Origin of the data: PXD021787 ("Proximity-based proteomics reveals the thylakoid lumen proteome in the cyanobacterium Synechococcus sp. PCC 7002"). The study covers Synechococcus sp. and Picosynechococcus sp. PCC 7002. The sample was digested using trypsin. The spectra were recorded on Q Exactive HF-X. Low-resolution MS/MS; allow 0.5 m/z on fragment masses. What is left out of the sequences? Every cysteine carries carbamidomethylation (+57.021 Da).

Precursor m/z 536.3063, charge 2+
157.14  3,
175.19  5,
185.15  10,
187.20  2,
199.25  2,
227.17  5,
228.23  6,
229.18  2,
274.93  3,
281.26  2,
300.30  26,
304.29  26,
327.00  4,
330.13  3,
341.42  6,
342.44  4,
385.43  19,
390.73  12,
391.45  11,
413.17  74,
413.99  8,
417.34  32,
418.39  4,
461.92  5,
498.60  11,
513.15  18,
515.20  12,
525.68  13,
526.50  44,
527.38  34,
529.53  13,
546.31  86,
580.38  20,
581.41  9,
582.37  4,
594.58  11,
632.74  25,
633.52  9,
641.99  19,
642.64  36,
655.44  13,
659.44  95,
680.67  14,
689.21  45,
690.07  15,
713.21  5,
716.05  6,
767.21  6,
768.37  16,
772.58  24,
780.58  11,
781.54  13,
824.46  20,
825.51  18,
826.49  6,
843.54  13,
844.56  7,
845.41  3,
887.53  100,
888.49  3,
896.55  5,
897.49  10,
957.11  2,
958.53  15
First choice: IADLLELER
Conf.: very strong
Mods: none | Calculated mass: 1070.5972 Da | Explained intensity: 54% | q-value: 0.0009 | Source protein: RNA polymerase sigma factor SigA (rpoD, A0ABT6F0Y0) | Protein positions: 99-107
Matched peaks:
887.53	y_7
659.44	y_5
546.31	y_4
413.17	b_4
526.50	b_5
417.34	y_3
300.30	b_3
304.29	y_2
772.58	y_6
768.37	b_7
958.53	y_8
655.44	b_6
897.49	b_8
185.15	b_2
413.99	b_4 M+1
175.19	y_1
418.39	y_3 M+1
888.49	y_7 M+1